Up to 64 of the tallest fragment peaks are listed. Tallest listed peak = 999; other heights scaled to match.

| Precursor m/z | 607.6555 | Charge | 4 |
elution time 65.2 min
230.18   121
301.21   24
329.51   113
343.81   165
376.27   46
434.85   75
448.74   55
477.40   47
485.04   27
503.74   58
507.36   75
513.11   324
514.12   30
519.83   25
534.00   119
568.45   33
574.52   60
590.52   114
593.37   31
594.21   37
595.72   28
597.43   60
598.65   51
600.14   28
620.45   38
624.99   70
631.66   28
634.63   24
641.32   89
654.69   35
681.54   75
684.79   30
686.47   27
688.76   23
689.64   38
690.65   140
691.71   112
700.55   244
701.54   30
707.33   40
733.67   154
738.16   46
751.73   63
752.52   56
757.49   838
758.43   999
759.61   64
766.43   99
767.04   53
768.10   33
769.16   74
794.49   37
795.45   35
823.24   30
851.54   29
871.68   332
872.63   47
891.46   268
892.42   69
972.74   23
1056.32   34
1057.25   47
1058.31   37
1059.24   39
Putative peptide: (tmt)-VK(tmt)PLGLLK(tmt)PSSLMK(tmt)
Match confidence: very strong
Modified residues: a TMT 6/10/11-plex tag on the N-terminus, a TMT 6/10/11-plex tag on K2, a TMT 6/10/11-plex tag on K8 and a TMT 6/10/11-plex tag on K14 | Mass error: +3.9 ppm | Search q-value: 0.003 | Protein: Carnitine O-acetyltransferase (Crat, P47934) | Species: Mus musculus | Measured neutral mass: 2426.593 Da | Peptide ends: one end was not made by the enzyme | Residues whose order the peaks leave open: L4-G5
Identified fragments: 376.27 y1 | 507.36 y2 | 620.45 y3 | 707.33 y4 | 794.49 y5 | 891.46 y6 | 624.99 y7²⁺ | 681.54 y8²⁺ | 738.16 y9²⁺ | 823.24 y11²⁺ | 871.68 y12²⁺ | 700.55 y13³⁺ | 329.51 b1 | 686.47 b2 | 343.81 b2²⁺ | 534.00 b6²⁺ | 590.52 b7²⁺ | 769.16 b8²⁺ | 513.11 b8³⁺ | 641.32 b12³⁺ | 757.49 y10-H2O²⁺ | 301.21 a1 | 766.43 y10²⁺ or b3-NH3 | 892.42 y6 iso1

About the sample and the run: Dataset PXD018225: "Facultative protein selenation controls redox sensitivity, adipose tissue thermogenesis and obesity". Material from Mus musculus was analysed. The sample was digested using trypsin. Spectra were acquired by CID fragmentation; the instrument was LTQ Orbitrap Velos. Expect fragment mass errors of up to 0.5 m/z.